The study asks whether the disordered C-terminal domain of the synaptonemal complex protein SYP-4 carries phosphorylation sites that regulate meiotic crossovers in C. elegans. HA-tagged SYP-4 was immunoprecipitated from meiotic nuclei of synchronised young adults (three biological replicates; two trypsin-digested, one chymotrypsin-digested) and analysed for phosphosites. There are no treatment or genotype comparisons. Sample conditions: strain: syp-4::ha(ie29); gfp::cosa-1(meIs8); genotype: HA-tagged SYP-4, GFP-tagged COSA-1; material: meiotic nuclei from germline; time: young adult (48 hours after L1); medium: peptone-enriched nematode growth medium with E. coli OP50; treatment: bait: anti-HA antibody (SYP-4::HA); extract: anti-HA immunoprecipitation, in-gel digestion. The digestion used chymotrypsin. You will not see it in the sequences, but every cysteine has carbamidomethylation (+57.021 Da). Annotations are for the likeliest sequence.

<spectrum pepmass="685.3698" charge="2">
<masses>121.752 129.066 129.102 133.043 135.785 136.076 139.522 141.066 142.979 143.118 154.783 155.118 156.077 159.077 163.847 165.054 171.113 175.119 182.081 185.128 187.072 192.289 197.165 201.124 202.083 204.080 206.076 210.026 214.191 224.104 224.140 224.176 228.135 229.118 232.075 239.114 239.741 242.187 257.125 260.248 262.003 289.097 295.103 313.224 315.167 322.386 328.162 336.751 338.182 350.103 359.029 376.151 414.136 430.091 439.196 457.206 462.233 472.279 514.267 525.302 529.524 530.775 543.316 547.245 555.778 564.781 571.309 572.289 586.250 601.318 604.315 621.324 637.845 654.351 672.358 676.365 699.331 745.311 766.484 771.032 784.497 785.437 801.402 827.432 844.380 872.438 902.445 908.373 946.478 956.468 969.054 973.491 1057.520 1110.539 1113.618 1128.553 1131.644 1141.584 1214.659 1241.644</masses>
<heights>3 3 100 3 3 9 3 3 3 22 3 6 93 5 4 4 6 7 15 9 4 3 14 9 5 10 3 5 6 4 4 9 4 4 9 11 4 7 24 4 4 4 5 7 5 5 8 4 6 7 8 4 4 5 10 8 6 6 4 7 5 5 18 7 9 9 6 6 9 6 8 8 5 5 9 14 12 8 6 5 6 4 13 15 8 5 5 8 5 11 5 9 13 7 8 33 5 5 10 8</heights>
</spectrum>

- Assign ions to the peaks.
  m/z 156.077: y1
m/z 1128.553: y10
m/z 257.125: y2
m/z 543.316: b5
m/z 827.432: y7
m/z 676.365: parent-H2O++
m/z 1057.520: y9
m/z 699.331: y6
m/z 956.468: y8
m/z 239.114: y2-H2O
m/z 1214.659: b11
m/z 439.196: y4-H2O
m/z 224.176: b2-H2O
m/z 586.250: y5
m/z 564.781: y10++
m/z 185.128: internal IA
m/z 555.778: y10-H2O++
m/z 1113.618: b10
m/z 457.206: y4
m/z 1241.644: y11
m/z 328.162: y3
m/z 621.324: y11++
m/z 242.187: b2
m/z 525.302: b5-H2O
m/z 313.224: b3
m/z 1110.539: y10-H2O
m/z 214.191: a2
m/z 784.497: b7
m/z 472.279: internal TEKL
m/z 766.484: b7-H2O

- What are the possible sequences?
  KIATEKLEEATH (almost certain)

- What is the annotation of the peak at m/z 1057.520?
  m/z 1057.520 = y9; the last 9 residues (TEKLEEATH), charge 1+.

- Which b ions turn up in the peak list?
  b2, b3, b5, b7, b10 and b11.

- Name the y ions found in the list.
  y1, y2, y3, y4, y5, y6, y7, y8, y9, y10 and y11.